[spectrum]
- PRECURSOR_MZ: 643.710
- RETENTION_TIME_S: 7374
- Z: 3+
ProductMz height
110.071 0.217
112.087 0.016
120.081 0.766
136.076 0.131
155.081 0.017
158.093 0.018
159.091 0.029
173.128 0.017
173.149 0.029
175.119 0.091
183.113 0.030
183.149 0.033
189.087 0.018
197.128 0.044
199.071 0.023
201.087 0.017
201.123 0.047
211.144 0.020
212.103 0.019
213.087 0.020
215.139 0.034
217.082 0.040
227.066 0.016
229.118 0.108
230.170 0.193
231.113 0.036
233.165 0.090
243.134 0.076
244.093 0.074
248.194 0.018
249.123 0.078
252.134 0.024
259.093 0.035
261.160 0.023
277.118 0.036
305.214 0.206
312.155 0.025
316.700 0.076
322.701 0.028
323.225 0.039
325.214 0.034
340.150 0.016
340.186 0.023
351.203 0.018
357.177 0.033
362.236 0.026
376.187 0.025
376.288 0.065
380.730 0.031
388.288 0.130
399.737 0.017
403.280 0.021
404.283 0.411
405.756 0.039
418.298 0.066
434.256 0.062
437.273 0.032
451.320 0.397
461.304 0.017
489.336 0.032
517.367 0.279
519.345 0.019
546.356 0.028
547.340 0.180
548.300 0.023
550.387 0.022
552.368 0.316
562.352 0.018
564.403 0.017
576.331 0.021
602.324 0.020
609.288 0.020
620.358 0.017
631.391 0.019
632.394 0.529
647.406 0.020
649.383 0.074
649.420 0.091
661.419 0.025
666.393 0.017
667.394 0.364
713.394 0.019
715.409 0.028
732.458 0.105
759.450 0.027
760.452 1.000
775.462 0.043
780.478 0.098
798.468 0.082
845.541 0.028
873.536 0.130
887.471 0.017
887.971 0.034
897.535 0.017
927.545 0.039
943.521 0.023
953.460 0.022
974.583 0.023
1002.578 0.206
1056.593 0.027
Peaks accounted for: 451.320: y_1 +K(tmtpro), 552.368: y_2 +T, 667.394: y_3 +D, 780.478: y_4 +L, 927.545: y_5 +F, 1056.593: y_6 +E, 404.283: b_1 +(tmtpro)-V, 517.367: b_2 +L, 632.394: b_3 +D, 760.452: b_4 +Q, 873.536: b_5 +I, 1002.578: b_6 +E, 649.383: y_3-18, 576.331: y_7-18^2, 376.288: a_1, 732.458: a_4, 845.541: a_5, 974.583: a_6, 189.087: DT-28 internal, 199.071: DT-18 internal, 201.123: LD-28 internal, 215.139: IE-28 internal, 217.082: DT internal, 229.118: LD internal, 233.165: FL-28 internal, 243.134: IE internal, 244.093: DQ internal, 249.123: EF-28 internal, 261.160: FL internal, 277.118: EF internal, 357.177: LDQ internal, 376.187: FLD internal, 120.081: imm F, 305.214: cleaved tag
Possible sequences:
1. (tmtpro)-VLDQIEFLDTK(tmtpro) [0.99]
Calculated mass: 1928.1116 Da
Share of listed intensity explained: 69%
Protein's organism: Homo sapiens
Neutral mass: 1928.108 Da
Stretches of unproven order: none

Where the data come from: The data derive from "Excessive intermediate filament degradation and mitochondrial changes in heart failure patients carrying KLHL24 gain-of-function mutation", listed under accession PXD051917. The biological source of the sample is Homo sapiens. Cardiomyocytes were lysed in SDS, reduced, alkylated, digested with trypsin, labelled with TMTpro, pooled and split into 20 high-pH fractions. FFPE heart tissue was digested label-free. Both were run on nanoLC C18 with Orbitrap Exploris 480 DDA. The protease used was trypsin. The spectra come from Orbitrap Exploris 480, and fragmentation was by HCD.